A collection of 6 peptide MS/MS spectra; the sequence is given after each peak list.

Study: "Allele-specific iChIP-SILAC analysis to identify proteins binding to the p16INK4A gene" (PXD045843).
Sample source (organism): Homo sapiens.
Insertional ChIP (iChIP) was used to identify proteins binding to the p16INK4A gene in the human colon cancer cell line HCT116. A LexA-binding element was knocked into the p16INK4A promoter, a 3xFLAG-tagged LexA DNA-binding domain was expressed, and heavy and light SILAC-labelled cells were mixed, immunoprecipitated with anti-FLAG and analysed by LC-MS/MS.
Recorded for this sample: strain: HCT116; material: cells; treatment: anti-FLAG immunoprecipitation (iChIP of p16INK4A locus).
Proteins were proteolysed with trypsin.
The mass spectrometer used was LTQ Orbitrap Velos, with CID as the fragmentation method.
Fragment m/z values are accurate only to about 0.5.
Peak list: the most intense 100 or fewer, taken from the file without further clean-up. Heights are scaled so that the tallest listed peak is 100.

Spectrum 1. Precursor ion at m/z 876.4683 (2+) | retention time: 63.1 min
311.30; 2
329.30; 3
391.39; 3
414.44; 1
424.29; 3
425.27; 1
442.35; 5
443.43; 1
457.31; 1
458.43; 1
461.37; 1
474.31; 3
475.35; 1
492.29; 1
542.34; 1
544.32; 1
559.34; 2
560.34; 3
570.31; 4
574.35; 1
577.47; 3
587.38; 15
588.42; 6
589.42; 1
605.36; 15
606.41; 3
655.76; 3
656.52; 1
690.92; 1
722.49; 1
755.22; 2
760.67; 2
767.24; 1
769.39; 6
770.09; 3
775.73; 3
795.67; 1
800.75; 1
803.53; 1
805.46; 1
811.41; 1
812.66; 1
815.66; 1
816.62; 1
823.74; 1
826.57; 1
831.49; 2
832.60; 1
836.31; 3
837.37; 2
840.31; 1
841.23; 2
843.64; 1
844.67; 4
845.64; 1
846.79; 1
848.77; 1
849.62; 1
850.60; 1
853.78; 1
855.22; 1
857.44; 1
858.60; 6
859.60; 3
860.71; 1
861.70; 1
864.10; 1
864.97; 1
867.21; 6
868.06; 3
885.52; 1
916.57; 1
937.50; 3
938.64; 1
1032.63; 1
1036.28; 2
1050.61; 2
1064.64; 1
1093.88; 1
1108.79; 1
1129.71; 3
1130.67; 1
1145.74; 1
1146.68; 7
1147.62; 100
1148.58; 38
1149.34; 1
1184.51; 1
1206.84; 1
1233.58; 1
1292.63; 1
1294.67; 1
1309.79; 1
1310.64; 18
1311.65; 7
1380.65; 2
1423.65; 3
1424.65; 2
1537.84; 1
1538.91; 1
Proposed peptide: TINLYPLTNYTFGTK[+6.0201]
Match probability: 99%
Close rivals: none found
PTMs: a heavy SILAC label on K15
Precursor error: -1.0 ppm
Cleavages seen: 7 of 14
Fragment assignments:
- y5, 559.34
- y7, 836.31
- y8, 937.50
- y10, 1147.62
- y11, 1310.64
- y13^2, 769.39
- b3, 329.30
- b4, 442.35
- b5, 605.36
- y10-H2O, 1129.71
- b4-H2O, 424.29
- b5-H2O, 587.38
- a5, 577.47
- b4 isotope, 443.43
- b5 isotope, 606.41
- y7 isotope, 837.37
- y8 isotope, 938.64
- y10-H2O isotope, 1130.67
- y10 isotope, 1148.58
- y11 isotope, 1311.65

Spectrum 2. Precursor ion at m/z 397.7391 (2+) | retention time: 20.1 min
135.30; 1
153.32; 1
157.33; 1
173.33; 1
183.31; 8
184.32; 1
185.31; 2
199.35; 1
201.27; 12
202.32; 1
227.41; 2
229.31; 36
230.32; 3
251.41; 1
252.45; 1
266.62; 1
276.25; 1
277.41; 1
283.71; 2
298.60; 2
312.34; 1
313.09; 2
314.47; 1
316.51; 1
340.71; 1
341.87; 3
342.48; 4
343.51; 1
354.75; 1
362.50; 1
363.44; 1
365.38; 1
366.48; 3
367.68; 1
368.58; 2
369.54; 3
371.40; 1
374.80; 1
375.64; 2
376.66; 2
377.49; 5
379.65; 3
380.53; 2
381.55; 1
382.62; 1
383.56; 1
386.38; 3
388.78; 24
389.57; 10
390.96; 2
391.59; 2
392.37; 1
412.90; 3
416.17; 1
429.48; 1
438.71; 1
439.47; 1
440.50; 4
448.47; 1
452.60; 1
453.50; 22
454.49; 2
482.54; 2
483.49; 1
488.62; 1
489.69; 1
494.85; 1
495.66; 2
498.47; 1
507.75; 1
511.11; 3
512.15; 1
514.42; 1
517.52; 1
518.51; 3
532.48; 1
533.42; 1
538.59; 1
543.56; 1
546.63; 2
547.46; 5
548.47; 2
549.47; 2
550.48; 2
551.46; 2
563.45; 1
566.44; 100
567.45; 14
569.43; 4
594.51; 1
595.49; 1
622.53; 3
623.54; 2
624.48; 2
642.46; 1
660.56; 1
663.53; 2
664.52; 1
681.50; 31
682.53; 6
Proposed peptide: IDISNVK[+6.0201]
Match probability: 90%
Close rivals: none found
PTMs: a heavy SILAC label on K7
Precursor error: -0.6 ppm
Cleavages seen: 4 of 6
Fragment assignments:
- y3, 366.48
- y4, 453.50
- y5, 566.44
- y6, 681.50
- b2, 229.31
- b3, 342.48
- a2, 201.27
- precursor-H2O^2, 388.78
- y3 isotope, 367.68
- y4 isotope, 454.49
- y5 isotope, 567.45
- y6 isotope, 682.53

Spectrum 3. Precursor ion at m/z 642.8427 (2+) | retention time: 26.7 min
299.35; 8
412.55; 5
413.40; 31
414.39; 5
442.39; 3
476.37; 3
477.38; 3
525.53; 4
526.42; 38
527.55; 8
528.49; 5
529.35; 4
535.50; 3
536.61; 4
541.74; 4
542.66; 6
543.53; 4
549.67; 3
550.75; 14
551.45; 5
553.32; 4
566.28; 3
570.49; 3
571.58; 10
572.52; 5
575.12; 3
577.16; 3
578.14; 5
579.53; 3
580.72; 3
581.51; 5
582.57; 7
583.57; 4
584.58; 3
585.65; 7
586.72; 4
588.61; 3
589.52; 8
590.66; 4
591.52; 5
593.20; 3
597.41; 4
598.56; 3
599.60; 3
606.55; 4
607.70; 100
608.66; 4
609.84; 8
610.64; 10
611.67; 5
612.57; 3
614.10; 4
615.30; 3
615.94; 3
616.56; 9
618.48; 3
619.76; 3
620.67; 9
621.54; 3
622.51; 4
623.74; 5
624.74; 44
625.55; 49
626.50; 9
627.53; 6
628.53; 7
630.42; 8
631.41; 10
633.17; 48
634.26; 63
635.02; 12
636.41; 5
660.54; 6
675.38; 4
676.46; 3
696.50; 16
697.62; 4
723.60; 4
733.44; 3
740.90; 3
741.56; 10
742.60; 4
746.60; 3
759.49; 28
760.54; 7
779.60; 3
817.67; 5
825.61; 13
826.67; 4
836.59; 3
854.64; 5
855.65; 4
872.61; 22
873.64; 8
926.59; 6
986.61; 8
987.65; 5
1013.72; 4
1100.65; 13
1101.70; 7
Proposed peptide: AISSTEAVLNNR[+10.0083]
Match probability: 99%
Close rivals: none found
PTMs: a heavy SILAC label on R12
Precursor error: -0.0 ppm
Cleavages seen: 9 of 11
Fragment assignments:
- y2, 299.35
- y3, 413.40
- y4, 526.42
- y5, 625.55
- y6, 696.50
- y7, 825.61
- y8, 926.59
- y9, 1013.72
- y11^2, 607.70
- b6, 589.52
- b7, 660.54
- b8, 759.49
- b9, 872.61
- b10, 986.61
- b5-H2O, 442.39
- b8-H2O, 741.56
- b9-H2O, 854.64
- y10 or b11, 1100.65
- precursor-H2O^2, 634.26
- y3 isotope, 414.39
- y4 isotope, 527.55
- b6 isotope, 590.66
- y5 isotope, 626.50
- y6 isotope, 697.62
- b8-H2O isotope, 742.60
- b8 isotope, 760.54
- y7 isotope, 826.67
- b9-H2O isotope, 855.65
- b9 isotope, 873.64
- b10 isotope, 987.65

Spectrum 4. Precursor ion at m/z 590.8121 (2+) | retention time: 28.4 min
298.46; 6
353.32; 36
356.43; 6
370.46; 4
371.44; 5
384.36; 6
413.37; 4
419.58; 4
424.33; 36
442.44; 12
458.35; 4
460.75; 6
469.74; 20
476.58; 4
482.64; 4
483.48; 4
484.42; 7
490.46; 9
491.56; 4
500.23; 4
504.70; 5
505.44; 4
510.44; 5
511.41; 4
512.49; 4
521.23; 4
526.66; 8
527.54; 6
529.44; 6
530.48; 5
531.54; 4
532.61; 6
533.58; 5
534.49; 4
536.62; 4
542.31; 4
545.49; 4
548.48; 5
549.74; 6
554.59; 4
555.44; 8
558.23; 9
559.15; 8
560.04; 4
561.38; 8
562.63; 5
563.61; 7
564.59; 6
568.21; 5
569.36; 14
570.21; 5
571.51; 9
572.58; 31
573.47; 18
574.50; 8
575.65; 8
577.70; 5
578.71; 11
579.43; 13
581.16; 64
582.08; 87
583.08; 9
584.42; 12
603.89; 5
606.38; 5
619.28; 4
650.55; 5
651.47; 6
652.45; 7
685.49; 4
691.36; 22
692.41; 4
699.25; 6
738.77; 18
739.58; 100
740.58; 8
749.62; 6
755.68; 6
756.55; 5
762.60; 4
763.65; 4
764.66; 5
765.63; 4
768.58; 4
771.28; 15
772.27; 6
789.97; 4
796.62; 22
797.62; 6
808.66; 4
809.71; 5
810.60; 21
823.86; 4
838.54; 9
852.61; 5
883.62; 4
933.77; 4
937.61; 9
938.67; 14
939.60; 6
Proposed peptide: EIQAPASADIR[+10.0083]
Match probability: 98%
Close rivals: none found
PTMs: a heavy SILAC label on R11
Precursor error: -2.3 ppm
Cleavages seen: 8 of 10
Fragment assignments:
- y2, 298.46
- y3, 413.37
- y4, 484.42
- y5, 571.51
- y7, 739.58
- y8, 810.60
- y9, 938.67
- y10^2, 526.66
- b3, 371.44
- b4, 442.44
- b8, 768.58
- b9, 883.62
- b3-H2O, 353.32
- b4-H2O, 424.33
- precursor-H2O^2, 582.08
- y9 isotope, 939.60

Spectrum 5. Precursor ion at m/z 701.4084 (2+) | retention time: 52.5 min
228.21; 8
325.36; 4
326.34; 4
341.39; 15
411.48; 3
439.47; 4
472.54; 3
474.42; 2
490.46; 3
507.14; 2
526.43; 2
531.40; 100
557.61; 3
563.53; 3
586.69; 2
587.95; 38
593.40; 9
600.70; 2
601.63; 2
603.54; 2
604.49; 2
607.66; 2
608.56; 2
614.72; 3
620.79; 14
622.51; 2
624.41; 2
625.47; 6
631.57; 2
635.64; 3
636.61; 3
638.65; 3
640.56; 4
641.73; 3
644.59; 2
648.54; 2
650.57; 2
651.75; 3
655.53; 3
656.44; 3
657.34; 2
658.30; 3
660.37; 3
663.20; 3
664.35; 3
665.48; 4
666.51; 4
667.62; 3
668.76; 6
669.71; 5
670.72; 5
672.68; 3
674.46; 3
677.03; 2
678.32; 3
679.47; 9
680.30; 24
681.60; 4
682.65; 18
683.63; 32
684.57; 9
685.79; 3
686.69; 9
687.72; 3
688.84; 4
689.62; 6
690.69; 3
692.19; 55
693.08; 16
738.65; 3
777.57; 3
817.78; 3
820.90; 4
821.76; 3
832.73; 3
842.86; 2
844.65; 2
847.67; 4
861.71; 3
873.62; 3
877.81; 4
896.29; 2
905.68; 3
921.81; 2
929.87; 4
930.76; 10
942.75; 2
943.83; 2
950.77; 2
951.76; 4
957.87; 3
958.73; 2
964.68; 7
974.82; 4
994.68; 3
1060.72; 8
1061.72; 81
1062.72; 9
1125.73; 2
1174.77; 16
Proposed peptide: VQLPPEIQLAQR[+10.0083]
Match probability: 98%
Close rivals: none found
PTMs: a heavy SILAC label on R12
Precursor error: +0.5 ppm
Cleavages seen: 5 of 11
Fragment assignments:
- y5, 625.47
- y8, 964.68
- y9, 1061.72
- y9^2, 531.40
- y10, 1174.77
- y10^2, 587.95
- b2, 228.21
- b3, 341.39
- b7, 777.57
- b8, 905.68
- precursor-H2O^2, 692.19
- y9 isotope, 1062.72

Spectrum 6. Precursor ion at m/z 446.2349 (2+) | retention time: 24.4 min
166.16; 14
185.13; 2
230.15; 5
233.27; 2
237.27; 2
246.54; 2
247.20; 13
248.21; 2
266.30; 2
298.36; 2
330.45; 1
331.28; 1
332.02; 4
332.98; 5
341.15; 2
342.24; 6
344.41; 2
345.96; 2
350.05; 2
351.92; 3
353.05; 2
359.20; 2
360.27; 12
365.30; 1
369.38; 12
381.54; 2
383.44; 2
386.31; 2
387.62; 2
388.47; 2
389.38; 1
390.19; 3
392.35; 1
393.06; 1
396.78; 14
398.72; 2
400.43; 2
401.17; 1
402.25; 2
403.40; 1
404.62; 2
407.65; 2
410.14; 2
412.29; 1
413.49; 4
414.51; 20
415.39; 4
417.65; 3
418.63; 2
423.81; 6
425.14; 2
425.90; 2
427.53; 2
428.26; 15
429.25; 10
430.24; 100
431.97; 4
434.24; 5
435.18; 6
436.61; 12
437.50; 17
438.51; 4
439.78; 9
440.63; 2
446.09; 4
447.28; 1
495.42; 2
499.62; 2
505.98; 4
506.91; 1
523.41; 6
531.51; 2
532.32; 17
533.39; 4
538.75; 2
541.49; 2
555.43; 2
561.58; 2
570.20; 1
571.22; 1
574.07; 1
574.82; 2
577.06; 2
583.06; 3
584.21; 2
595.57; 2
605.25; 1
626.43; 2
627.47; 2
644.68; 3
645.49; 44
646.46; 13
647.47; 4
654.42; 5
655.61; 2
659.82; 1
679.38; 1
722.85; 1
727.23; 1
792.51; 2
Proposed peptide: VM[+15.9949]LYPSR[+10.0083]
Match probability: 98%
Close rivals: none found
PTMs: oxidation on M2 and a heavy SILAC label on R7
Precursor error: -0.8 ppm
Cleavages seen: 4 of 6
Fragment assignments:
- y3, 369.38
- y4, 532.32
- y5, 645.49
- y6^2, 396.78
- b2, 247.20
- b3, 360.27
- b4, 523.41
- b3-H2O, 342.24
- precursor-H2O^2, 437.50
- y4 isotope, 533.39
- y5 isotope, 646.46